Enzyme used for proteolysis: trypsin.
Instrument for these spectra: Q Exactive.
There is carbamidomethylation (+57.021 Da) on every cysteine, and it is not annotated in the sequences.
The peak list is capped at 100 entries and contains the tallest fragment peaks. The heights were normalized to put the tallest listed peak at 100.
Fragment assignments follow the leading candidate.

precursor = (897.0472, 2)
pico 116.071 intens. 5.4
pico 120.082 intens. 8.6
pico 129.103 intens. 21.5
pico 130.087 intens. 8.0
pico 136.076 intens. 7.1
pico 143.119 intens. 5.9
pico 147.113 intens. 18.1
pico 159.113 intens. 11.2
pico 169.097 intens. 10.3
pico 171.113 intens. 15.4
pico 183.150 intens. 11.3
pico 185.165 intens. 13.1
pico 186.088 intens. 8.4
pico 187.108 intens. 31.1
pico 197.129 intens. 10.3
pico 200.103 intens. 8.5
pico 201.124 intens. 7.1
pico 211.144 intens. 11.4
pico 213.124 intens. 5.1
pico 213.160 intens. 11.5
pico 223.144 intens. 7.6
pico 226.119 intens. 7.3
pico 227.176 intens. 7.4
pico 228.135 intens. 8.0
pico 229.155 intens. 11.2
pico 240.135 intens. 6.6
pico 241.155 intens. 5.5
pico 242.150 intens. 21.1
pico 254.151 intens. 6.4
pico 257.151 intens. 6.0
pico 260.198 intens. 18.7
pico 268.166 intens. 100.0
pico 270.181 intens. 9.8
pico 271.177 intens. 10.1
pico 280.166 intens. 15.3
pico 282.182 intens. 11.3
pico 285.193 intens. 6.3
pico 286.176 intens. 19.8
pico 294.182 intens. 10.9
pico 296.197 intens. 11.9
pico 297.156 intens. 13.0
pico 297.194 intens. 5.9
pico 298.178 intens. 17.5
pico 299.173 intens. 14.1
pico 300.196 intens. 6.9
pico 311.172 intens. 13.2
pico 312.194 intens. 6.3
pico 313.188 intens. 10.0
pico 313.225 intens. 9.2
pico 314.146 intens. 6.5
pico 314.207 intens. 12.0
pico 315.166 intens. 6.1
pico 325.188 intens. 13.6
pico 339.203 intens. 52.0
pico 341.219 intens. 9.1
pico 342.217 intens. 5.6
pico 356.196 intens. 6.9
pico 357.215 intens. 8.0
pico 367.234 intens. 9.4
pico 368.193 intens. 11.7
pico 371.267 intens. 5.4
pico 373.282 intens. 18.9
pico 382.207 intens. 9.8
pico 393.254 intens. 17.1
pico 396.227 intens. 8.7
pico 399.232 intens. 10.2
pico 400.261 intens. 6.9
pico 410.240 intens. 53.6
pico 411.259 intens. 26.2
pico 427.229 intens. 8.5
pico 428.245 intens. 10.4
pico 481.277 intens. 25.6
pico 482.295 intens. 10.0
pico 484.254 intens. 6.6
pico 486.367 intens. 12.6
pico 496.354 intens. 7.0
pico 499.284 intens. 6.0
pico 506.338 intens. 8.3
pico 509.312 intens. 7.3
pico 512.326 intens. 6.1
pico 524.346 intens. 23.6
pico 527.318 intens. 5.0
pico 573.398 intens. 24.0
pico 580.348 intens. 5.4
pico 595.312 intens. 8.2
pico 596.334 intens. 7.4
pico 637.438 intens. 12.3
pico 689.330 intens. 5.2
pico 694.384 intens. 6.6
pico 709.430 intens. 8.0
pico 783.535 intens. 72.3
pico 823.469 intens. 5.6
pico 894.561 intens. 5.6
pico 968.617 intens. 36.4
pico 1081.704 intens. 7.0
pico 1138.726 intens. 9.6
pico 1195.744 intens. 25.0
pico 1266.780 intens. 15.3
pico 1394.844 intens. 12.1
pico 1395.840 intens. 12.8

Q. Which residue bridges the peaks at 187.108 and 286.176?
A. gap=99.068; residue=valine (V); residue mass=99.068

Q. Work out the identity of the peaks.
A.
- 147.113: y1
- 260.198: y2
- 373.282: y3
- 486.367: y4
- 573.398: y5
- 783.535: y7
- 968.617: y9
- 1081.704: y10
- 1138.726: y11
- 1195.744: y12
- 1266.780: y13
- 1394.844: y15
- 187.108: b2
- 286.176: b3
- 527.318: b6
- 129.103: y1-H2O
- 130.087: y1-NH3
- 894.561: y8-NH3
- 169.097: b2-H2O
- 268.166: b3-H2O
- 509.312: b6-H2O
- 580.348: b7-H2O
- 694.384: b9-H2O
- 159.113: a2
- 186.088: internal-AGG
- 200.103: internal-GAA
- 228.135: internal-GGI
- 242.150: internal-LGA
- 270.181: internal-VLG
- 280.166: internal-PLS-H2O
- 296.197: internal-LSL-H2O
- 298.178: internal-PLS
- 299.173: internal-IGQ
- 313.188: internal-LGAA
- 314.207: internal-LSL
- 339.203: internal-QPL
- 341.219: internal-VLGA
- 356.196: internal-GIGQ
- 357.215: internal-SVLG
- 396.227: internal-IGQP
- 411.259: internal-PLSL
- 524.346: internal-PLSLL
- 1395.840: y15 iso1

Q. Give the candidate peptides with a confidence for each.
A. VSVLGAAGGIGQPLSLLLK
Estimated probability: 0.99
Other contenders: n/a

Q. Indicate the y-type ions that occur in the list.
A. y1, y2, y3, y4, y5, y7, y9, y10, y11, y12, y13 and y15.

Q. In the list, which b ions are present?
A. b2, b3 and b6.